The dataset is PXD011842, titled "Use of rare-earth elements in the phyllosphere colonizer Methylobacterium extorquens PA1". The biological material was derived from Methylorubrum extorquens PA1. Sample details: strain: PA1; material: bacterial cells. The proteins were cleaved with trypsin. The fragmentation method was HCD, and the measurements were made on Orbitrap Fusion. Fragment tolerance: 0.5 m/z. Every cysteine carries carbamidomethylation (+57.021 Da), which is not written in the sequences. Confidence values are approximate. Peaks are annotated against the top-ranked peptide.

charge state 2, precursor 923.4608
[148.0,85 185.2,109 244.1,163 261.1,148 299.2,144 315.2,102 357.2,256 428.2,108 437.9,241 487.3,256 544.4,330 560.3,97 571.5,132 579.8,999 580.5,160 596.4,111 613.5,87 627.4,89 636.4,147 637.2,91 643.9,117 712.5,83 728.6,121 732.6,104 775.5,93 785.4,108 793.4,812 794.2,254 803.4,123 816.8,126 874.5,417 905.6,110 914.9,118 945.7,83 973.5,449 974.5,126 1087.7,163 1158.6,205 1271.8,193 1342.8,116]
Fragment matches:
m/z 148.0: y1 +E
m/z 261.1: y2 +I
m/z 560.3: b6
m/z 732.6: b8 +TA
m/z 803.4: b9 +A
m/z 874.5: b10 +A
m/z 437.9: b10^2
m/z 973.5: b11 +V
m/z 1087.7: b12 +N
m/z 544.4: b12^2
m/z 1158.6: b13 +A
m/z 579.8: b13^2
m/z 1271.8: b14 +L
m/z 636.4: b14^2
m/z 1342.8: b15 +A
m/z 793.4: b17^2 +NE
m/z 785.4: b9-H2O
m/z 775.5: a9
m/z 487.3: y4-NH3 or b11^2
m/z 914.9: parent-H2O^2
m/z 974.5: b11 M+1
Best hit: RGGSAMTAAAVNALANEIE - 99%
Elemental formula: C75H128N24O28S | Monoisotopic mass: 1844.9051 Da | Intensity explained: 69% | Cleavages seen: 11 of 18 | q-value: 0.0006 | Neutral mass: 1844.907 Da | Order not fixed by the main ion series: R1-M6, T7-A8, N16-E17